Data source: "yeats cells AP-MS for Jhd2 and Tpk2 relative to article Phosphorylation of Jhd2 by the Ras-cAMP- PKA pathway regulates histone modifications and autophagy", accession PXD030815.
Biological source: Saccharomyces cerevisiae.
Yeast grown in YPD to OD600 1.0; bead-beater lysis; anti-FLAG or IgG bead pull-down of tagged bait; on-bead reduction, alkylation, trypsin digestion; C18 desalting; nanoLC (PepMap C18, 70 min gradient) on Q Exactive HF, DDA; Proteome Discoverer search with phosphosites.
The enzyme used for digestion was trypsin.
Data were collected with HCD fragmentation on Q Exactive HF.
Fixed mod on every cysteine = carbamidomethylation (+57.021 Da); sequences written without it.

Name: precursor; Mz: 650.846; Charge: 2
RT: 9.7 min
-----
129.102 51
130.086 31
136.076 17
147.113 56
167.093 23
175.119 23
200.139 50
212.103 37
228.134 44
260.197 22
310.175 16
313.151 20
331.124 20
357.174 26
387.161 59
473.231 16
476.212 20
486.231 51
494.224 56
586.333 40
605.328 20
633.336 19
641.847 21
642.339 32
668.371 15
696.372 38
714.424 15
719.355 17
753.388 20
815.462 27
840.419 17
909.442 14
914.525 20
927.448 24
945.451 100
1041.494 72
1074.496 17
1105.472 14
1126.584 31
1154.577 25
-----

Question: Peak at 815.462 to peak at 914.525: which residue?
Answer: Observed difference: 99.063. Matching residue: valine (V). Residue mass: 99.068.

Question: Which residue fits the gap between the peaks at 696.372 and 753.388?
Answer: Gap of 57.016 observed, consistent with residue mass 57.021 for glycine (G).

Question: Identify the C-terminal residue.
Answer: That is lysine (K).

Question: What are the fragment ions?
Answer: 147.113 [y1], 260.197 [y2], 605.328 [y6], 815.462 [y8], 914.525 [y9], 387.161 [b3], 486.231 [b4], 696.372 [b6], 753.388 [b7], 840.419 [b8], 927.448 [b9], 1041.494 [b10], 1154.577 [b11], 129.102 [y1-H2O], 130.086 [y1-NH3], 909.442 [b9-H2O], 668.371 [a6], 1126.584 [a11], 200.139 [int(NL-CO)], 228.134 [int(NL)]

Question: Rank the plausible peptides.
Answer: RDDVPIGSSNLK (very strong)

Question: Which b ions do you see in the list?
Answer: b3, b4, b6, b7, b8, b9, b10 and b11.

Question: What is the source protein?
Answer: N-terminal acetyltransferase A complex subunit NAT1 (NAT1, P12945), residues 820 to 831.

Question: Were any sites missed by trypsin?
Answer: The sequence shows 1: after R1.

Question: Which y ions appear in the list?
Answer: y1, y2, y6, y8 and y9.